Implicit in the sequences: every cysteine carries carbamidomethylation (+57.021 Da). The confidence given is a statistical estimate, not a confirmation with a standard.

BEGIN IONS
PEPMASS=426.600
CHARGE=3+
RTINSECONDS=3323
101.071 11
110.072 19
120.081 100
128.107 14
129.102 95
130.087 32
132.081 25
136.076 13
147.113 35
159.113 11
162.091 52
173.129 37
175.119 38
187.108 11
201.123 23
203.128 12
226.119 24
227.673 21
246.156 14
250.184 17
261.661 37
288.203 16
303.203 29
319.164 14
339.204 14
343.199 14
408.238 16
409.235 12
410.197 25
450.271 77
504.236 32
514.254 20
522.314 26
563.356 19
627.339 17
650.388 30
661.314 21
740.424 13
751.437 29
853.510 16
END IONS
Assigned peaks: 147.113 = y1; 303.203 = y3; 450.271 = y4; 563.356 = y5; 650.388 = y6; 751.437 = y7; 129.102 = y1-18; 130.087 = y1-17; 120.081 = Imm-F
What it could be:
#1 LKSVVTSIFGVK, probability 99%
Molecular formula: C60H104N14O16
Share of listed intensity explained: 41%
Species: Homo sapiens
Precursor neutral mass: 1276.778 Da
Order not shown by the fragments: L1-V5, G10-V11

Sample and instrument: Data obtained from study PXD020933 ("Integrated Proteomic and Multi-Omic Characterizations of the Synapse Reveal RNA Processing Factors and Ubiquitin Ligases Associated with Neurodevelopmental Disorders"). The study covers Homo sapiens and Mus musculus. PSD fractionation (sucrose/Triton/deoxycholate) or antibody immunoprecipitation from cortex lysate; SDS-PAGE, gel slices trypsin-digested, peptides extracted, stage-tip desalting; nanoLC (EASY-nLC1200) on Q Exactive Plus Orbitrap. The sample: strain: hiPSC-derived induced neurons; material: induced neurons; time: 3 weeks; extract: postsynaptic density fraction. The protease used was trypsin. The data were collected using HCD fragmentation.